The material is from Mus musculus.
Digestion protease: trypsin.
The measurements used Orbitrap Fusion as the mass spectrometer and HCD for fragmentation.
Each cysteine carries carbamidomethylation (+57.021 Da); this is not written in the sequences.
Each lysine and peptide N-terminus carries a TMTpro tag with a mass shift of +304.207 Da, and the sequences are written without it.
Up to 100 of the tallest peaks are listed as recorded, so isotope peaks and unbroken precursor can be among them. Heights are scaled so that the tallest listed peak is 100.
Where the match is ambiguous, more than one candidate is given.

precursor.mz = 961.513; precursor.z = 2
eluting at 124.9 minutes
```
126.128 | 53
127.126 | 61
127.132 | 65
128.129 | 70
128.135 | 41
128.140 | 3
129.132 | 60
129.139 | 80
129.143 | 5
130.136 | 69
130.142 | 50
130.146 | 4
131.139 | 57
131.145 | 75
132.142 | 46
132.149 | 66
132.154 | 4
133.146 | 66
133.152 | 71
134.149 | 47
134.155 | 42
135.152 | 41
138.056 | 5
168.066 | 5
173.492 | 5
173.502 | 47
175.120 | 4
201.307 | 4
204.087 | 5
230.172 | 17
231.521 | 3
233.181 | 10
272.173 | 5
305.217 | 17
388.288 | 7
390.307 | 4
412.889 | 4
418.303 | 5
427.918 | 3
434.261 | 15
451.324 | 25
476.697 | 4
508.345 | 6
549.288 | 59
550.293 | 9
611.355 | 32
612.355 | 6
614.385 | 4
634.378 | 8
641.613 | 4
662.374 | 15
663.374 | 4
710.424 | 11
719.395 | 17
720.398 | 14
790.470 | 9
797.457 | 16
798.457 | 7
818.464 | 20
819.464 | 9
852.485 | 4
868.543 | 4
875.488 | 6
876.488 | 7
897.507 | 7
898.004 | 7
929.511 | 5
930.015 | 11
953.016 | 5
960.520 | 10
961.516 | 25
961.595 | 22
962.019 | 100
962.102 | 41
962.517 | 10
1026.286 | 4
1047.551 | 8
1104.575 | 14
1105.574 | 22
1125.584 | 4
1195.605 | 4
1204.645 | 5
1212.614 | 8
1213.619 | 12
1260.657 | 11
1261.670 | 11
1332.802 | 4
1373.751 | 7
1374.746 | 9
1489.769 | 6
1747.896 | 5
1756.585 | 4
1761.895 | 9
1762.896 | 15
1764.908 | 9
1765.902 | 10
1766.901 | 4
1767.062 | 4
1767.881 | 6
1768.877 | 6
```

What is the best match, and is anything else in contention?
EDIGVGSYSVCK (0.99)

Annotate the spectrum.
129.139 reporter | 131.145 reporter | 133.152 reporter | 128.129 reporter | 130.136 reporter | 133.146 reporter | 132.149 reporter | 127.132 reporter | 127.126 reporter | 129.132 reporter | 549.288 b2 | 131.139 reporter | 126.128 reporter | 130.142 reporter | 134.149 reporter | 132.142 reporter | 134.155 reporter | 135.152 reporter | 128.135 reporter | 611.355 y2 | 961.516 precursor^2 | 451.324 y1 | 818.464 b5 | 719.395 b4 | 305.217 whole tag | 797.457 y4 | 434.261 b1 | 662.374 b3 | 1104.575 y7 | 720.398 b4 M+1 | 1261.670 y9 M+1 | 710.424 y3 | 1260.657 y9 | 790.470 a5 | 1374.746 y10 M+1 | 550.293 b2 M+1 | 819.464 b5 M+1 | 634.378 a3 | 1047.551 y6 | 1212.614 b9 | 1373.751 y10 | 798.457 y4 M+1 | 612.355 y2 M+1 | 875.488 b6 | 129.143 reporter | 953.016 precursor-NH3^2 | 663.374 b3 M+1 | 1125.584 b8 | 130.146 reporter | 132.154 reporter | 128.140 reporter

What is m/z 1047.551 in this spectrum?
The ion observed at m/z 1047.551 is y6. It represents the last 6 residues (SYSVCK), charge 1+.

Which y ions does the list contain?
y1, y2, y3, y4, y6, y7, y9 and y10.

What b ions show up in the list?
b1, b2, b3, b4, b5, b6, b8 and b9.

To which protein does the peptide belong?
Ribosomal protein S6 kinase alpha-2 (Rps6ka2, Q9WUT3), residues 419 to 430 (not unique: other genes encoding it, 3).